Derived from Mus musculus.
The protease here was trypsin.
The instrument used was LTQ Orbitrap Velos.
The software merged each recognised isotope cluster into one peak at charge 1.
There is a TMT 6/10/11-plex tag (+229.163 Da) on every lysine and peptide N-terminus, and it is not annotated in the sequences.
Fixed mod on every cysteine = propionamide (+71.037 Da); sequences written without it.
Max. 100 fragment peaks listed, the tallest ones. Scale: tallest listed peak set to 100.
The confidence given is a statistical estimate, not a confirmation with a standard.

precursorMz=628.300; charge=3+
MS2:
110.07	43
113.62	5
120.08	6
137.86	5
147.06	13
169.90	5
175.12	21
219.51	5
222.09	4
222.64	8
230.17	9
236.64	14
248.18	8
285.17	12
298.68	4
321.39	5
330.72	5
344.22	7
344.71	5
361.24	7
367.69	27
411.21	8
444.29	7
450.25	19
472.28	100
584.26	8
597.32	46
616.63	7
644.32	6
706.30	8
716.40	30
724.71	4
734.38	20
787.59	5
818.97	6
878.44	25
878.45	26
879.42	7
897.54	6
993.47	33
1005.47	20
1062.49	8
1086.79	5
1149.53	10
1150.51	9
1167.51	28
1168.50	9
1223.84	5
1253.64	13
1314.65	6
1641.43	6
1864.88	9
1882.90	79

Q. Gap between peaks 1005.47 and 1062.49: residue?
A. They sit 57.02 apart, and that matches glycine (G) (residue mass 57.02).

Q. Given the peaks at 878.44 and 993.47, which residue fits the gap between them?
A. Gap of 115.03 observed, consistent with residue mass 115.03 for aspartate (D).

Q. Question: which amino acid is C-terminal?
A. Arginine (R).

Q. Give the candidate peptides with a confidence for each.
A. NQPFCDGSHFFQR - 0.99

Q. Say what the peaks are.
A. y1 175.12, y3 450.25, y4 597.32, y5 734.38, y5^2+ 367.69, y6^2+ 411.21, y7 878.44, y8 993.47, y9 1167.51, y9^2+ 584.26, b1 344.22, b2 472.28, b4 716.40, b6 1005.47, b7 1062.49, b8 1149.53, y2-H2O 285.17, a2 444.29, precursor 1882.90, H immonium 110.07, F immonium 120.08, cleaved tag 230.17

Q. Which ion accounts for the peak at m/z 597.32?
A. m/z 597.32 represents y4, namely the last 4 residues (FFQR), charge 1+.

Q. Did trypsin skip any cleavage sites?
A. None present.